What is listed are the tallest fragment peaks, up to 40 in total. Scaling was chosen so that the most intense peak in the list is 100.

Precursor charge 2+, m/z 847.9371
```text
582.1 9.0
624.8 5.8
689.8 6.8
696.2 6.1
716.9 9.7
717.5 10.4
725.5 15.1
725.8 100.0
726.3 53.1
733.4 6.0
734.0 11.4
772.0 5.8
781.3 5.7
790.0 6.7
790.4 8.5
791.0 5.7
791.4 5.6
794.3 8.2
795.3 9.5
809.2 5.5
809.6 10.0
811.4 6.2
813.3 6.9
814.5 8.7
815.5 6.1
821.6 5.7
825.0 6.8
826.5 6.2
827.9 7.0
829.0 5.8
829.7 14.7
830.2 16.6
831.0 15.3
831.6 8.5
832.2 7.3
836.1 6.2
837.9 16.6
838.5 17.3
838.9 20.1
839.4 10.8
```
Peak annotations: y6 (696.2), y14^2+ (725.8), y7 (809.6), precursor-H2O^2+ (838.9)
Suggested sequence: IMPTGSEGILNHGNVR [0.90]
Modifications: none; Precursor error: +1.6 ppm; Intensity explained: 27%; Bond coverage: 3 of 15; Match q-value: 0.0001; Order not shown by the fragments: I1-M2, P3-I9, N11-R16

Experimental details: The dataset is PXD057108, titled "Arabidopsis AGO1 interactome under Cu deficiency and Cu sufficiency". This sample is of Arabidopsis thaliana origin. Experimental condition: strain: Col-0; material: seedlings; time: 12 days growth; extract: Strep-Tactin affinity purification of TST-AGO1 complexes. Proteins were subjected to digestion with trypsin. The measurements used Orbitrap Fusion as the mass spectrometer and CID for fragmentation. Fragment m/z values are accurate only to about 0.5.